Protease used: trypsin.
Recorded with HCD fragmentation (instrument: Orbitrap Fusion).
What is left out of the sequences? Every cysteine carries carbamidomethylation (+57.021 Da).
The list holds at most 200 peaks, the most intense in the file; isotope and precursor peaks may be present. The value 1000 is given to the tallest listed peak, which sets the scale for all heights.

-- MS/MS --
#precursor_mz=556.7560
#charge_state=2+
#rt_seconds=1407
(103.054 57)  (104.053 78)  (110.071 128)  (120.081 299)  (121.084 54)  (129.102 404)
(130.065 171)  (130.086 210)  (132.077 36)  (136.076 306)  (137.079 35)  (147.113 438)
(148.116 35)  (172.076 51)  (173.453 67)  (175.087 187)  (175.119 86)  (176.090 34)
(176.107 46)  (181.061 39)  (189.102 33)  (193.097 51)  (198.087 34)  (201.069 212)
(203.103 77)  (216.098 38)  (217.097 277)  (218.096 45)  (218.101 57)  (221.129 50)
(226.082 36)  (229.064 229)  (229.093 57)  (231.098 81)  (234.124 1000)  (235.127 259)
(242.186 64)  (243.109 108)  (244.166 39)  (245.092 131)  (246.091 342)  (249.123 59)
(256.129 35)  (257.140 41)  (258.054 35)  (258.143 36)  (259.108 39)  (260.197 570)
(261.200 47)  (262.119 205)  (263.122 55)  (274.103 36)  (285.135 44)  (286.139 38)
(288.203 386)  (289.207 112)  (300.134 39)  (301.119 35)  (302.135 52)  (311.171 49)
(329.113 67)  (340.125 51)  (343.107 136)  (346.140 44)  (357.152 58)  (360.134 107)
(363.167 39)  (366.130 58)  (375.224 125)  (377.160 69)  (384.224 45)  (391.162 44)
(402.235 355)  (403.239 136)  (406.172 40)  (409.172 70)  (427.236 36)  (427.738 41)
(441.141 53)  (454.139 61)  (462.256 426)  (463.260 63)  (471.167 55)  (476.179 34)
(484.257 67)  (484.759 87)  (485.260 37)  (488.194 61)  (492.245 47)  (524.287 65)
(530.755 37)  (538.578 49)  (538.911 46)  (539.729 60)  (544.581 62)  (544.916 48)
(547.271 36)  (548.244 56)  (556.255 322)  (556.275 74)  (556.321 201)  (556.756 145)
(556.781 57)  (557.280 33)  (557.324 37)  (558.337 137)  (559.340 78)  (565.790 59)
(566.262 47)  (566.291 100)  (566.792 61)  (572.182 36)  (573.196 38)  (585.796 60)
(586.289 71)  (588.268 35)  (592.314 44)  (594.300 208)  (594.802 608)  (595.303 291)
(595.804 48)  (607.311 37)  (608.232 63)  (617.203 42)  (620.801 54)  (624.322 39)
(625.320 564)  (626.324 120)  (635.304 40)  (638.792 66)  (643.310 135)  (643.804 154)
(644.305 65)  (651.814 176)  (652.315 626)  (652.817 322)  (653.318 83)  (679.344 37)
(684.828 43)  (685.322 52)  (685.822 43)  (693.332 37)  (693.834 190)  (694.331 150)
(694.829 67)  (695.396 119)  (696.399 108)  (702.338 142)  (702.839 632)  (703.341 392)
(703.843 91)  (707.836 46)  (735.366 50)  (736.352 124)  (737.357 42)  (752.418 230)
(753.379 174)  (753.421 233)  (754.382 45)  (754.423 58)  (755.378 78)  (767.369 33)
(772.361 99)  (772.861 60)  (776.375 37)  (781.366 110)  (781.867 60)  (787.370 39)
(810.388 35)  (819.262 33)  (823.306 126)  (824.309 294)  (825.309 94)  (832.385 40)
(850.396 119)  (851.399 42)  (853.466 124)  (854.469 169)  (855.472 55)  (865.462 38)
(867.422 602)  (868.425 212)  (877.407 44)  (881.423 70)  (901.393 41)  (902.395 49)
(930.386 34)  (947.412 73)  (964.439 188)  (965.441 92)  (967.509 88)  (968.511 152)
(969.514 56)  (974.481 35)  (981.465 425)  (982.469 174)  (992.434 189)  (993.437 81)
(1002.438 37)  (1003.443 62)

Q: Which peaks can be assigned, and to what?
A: 867.422 -> y7+; 260.197 -> y2+; 625.320 -> y5+; 147.113 -> y1+; 462.256 -> y4+; 981.465 -> y8+; 129.102 -> y1-H2O+; 246.091 -> b2+; 136.076 -> immonium Y; 229.064 -> b2-NH3+; 868.425 -> y7+ isotope; 130.086 -> y1-NH3+; 964.439 -> y8-NH3+; 753.379 -> y6+; 982.469 -> y8+ isotope; 556.756 -> parent++; 343.107 -> b3-NH3+; 375.224 -> y3+; 736.352 -> y6-NH3+; 626.324 -> y5+ isotope; 850.396 -> y7-NH3+; 360.134 -> b3+; 965.441 -> y8-NH3+ isotope; 104.053 -> immonium M; 242.186 -> y2-H2O+; 463.260 -> y4+ isotope; 488.194 -> b4+; 366.130 -> YSD internal; 357.152 -> NNQ internal; 548.244 -> parent-NH3++; 471.167 -> b4-NH3+; 735.366 -> y6-H2O+; 261.200 -> y2+ isotope; 754.382 -> y6+ isotope; 218.096 -> a2+; 737.357 -> y6-NH3+ isotope; 851.399 -> y7-NH3+ isotope; 406.172 -> NQY internal; 607.311 -> y5-H2O+; 137.079 -> immonium Y isotope; 148.116 -> y1+ isotope

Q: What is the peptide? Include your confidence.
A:
1. MNNQYSDLK, probability 0.99

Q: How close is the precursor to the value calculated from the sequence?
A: Error in ppm: +0.6 (calculated m/z 556.7557).